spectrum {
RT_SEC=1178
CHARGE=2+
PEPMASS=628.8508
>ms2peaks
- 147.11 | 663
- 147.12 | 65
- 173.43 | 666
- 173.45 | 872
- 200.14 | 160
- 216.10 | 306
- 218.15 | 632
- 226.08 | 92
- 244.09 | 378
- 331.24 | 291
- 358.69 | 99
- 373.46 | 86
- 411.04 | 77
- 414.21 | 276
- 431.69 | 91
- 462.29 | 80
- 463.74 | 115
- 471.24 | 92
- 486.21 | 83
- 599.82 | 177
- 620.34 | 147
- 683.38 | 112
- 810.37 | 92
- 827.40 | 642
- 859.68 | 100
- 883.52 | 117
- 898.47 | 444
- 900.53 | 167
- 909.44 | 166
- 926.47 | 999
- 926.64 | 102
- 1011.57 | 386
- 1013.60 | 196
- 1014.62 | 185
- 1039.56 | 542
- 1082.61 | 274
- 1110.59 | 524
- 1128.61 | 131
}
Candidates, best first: {"NEIERGQVLAK": 0.99}
Chemical formula: C53H93N17O18
Calculated monoisotopic mass: 1255.6884 Da
Intensity explained: 64%
Species: Clostridioides difficile
Explained peaks: 147.11 is y1; 200.14 is y2-H2O; 216.10 is a2; 218.15 is y2; 226.08 is b2-H2O; 244.09 is b2; 331.24 is y3; 414.21 is b7 2+; 463.74 is b8 2+; 620.34 is precursor-NH3 2+; 810.37 is b7-NH3; 827.40 is b7; 898.47 is a8; 900.53 is y8; 909.44 is b8-NH3; 926.47 is b8; 1013.60 is y9; 1039.56 is b9; 1110.59 is b10

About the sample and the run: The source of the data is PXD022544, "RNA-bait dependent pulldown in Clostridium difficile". Sample: Clostridioides difficile 630. The enzyme used for digestion was trypsin. MS instrument: Orbitrap Fusion | fragmentation: HCD.